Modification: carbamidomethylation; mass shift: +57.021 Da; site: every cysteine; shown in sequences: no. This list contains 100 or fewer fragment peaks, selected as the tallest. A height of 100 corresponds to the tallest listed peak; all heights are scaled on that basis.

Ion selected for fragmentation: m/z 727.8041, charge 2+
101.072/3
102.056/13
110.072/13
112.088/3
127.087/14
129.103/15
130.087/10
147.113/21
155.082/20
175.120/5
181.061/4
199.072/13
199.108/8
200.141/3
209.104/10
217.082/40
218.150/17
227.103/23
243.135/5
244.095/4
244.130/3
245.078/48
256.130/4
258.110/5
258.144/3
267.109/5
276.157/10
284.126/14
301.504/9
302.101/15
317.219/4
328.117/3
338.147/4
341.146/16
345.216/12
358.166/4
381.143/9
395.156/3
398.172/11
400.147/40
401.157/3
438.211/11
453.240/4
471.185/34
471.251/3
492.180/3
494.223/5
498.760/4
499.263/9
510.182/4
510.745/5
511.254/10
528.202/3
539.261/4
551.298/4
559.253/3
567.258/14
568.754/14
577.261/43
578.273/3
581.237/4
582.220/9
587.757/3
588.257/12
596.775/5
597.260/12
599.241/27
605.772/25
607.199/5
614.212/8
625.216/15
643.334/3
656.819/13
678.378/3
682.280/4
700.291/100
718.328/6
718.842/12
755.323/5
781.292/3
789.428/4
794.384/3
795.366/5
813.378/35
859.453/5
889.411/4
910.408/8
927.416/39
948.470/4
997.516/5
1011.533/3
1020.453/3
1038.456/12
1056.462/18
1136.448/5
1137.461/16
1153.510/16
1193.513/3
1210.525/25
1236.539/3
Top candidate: DEGPENLTQAHED 99%
Mods: none
Molecular formula: C58H87N17O27
Calculated monoisotopic mass: 1453.5957 Da
Mass error: -1.4 ppm
Measured neutral mass: 1453.594 Da
Matched peaks:
700.291 → y6
245.078 → b2
577.261 → y10^2+
217.082 → a2
400.147 → y3
927.416 → y8
813.378 → y7
471.185 → y4
599.241 → y5
605.772 → y11^2+
1210.525 → y11
227.103 → internal PE
155.082 → internal GP
1056.462 → y9
1153.510 → y10
341.146 → internal PEN
302.101 → b3
625.216 → b6-NH3
127.087 → internal GP-CO
284.126 → internal EGP
568.754 → y10-NH3^2+
110.072 → imm(H)
102.056 → imm(E)
588.257 → b11-NH3^2+
597.260 → y11-NH3^2+
438.211 → internal TQAH
209.104 → internal AH
381.143 → b4-H2O
582.220 → y5-NH3
199.108 → internal PE-CO
596.775 → b11^2+
267.109 → internal HE
755.323 → b7
795.366 → y7-H2O
244.095 → internal EN
510.182 → b5-H2O
682.280 → y6-H2O
581.237 → y5-H2O
338.147 → internal AHE
101.072 → imm(Q)
528.202 → b5
1193.513 → y11-NH3
587.757 → b11-H2O^2+

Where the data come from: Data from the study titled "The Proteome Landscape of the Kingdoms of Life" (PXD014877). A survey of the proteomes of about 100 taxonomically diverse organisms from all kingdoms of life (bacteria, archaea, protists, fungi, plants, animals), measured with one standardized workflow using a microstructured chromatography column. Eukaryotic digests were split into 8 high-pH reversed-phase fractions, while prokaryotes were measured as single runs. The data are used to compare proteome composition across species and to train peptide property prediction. Sample conditions: organism: Gallus gallus; fraction: high-pH fraction 7. The digestion used trypsin. Recorded with HCD fragmentation (instrument: Q Exactive).